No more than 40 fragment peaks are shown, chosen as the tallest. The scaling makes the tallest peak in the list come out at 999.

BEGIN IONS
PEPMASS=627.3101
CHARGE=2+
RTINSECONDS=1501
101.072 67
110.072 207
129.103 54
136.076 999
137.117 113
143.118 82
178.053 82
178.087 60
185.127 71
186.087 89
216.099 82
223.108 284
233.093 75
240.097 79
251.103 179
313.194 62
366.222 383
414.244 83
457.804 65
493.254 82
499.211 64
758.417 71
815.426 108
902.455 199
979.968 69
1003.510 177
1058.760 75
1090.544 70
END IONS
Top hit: YSTSGSSGLTTGK[Label:13C(6)15N(2)]
Conf.: 99%
Other possibilities: -
Formula: C45[13C]6H84N12[15N]2O22
Theoretical neutral mass: 1252.6027 Da
Intensity explained: 62%
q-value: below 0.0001
Source protein: MICOS complex subunit MIC60 (IMMT, Q16891)
Matched peaks:
136.08,Y immonium
137.12,y1-H2O
223.11,a2
233.09,b2-H2O
251.10,b2
313.19,y3
414.24,y4
493.25,y11-H2O^2+
758.42,y8
815.43,y9
902.46,y10
1003.51,y11
1090.54,y12

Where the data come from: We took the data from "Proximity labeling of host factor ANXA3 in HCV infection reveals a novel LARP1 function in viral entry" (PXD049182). Experimental condition: organism: Homo sapiens; hepatitis C virus; strain: Huh7.5; material: cell lysate streptavidin pull-down; extract: biotinylated proteins, streptavidin enrichment, in-gel trypsin digest. Enzyme used for proteolysis: trypsin. Instrument used: Q Exactive. Fragmentation used: HCD.